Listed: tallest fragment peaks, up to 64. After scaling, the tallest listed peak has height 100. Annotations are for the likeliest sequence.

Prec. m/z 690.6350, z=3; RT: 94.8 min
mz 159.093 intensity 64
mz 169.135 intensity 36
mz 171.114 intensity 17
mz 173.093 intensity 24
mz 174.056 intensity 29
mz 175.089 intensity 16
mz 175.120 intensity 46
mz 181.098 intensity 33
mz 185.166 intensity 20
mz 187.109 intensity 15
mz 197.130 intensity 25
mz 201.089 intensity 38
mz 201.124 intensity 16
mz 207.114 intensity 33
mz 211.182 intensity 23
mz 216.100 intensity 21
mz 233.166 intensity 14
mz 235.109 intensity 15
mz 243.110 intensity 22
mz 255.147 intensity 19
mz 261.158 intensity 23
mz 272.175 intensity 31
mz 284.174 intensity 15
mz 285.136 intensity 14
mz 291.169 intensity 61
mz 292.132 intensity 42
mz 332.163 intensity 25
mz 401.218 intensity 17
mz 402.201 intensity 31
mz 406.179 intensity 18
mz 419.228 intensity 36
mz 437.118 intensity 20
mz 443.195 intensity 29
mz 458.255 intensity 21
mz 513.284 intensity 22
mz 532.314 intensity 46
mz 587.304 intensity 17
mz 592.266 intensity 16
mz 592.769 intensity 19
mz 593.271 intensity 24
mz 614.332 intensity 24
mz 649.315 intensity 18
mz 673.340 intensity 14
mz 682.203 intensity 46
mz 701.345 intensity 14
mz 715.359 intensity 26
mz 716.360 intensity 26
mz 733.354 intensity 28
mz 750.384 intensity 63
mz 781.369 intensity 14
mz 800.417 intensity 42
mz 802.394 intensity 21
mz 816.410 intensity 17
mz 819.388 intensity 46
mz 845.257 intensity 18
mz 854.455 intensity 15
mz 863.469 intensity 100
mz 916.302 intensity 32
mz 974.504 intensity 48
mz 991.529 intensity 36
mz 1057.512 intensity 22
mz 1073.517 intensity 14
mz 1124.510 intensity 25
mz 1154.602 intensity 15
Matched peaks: 291.169 y3, 419.228 y4, 532.314 y5, 750.384 y6, 863.469 y7, 991.529 y8, 1154.602 y9, 682.203 b5, 916.302 b7, 401.218 y4-H2O, 402.201 y4-NH3, 733.354 y6-NH3, 974.504 y8-NH3, 437.118 C[+57.0215]M[+15.9949]E internal, 159.093 imm. W
Interpretation: MNC[+57.0215]M[+15.9949]EYAYQLW[+31.9898]LQGSK
Probability correct: 50%
Alternatives: M[+15.9949]NC[+57.0215]MEYAYQLW[+31.9898]LQGSK 40%
The fragments leave the site open.
Neutral mass: 2068.883 Da

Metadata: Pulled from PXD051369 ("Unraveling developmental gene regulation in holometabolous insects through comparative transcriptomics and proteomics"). Organism of origin: Bombyx mori. Recorded for this sample: material: whole animal; time: egg, freshly laid (white); stage: egg. Cleavage enzyme: trypsin. The fragmentation method was HCD, and the measurements were made on Orbitrap Exploris 480.